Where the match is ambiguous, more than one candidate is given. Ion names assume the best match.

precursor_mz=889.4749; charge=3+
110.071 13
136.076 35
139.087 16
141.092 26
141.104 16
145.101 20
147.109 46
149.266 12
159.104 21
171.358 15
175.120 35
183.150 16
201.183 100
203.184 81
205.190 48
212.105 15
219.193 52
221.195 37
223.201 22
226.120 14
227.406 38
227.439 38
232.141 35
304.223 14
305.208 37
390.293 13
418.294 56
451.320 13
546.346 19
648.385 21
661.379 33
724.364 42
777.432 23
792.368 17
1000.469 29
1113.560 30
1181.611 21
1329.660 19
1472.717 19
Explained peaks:
- 175.120: y1 +R
- 232.141: y2 +G
- 724.364: y6
- 1000.469: y8 +FE
- 1113.560: y9 +L
- 1472.717: y12 +ETE
- 418.294: b1 +(itraq8)-L
- 546.346: b2 +Q
- 661.379: b3 +D
- 777.432: b8++
- 136.076: imm. Y
First choice: (itraq8)-LQDK(itraq8)TETELFESYIEGR
P(correct): 99%
Error: -1.2 ppm
Bonds covered: 9 of 16
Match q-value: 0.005
From protein: Prothrombin (F2, A0A452FX21)
Organism: Capra hircus

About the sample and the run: The sample derives from Capra hircus. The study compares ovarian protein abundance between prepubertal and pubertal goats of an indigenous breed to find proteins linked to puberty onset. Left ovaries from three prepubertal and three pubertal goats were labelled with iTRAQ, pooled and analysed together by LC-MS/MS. The sample: strain: Anhui white goat; material: ovary; itraq mix: prepubertal and pubertal ovaries. Proteins were proteolysed with trypsin. Tandem mass spectra were obtained on Q Exactive HF.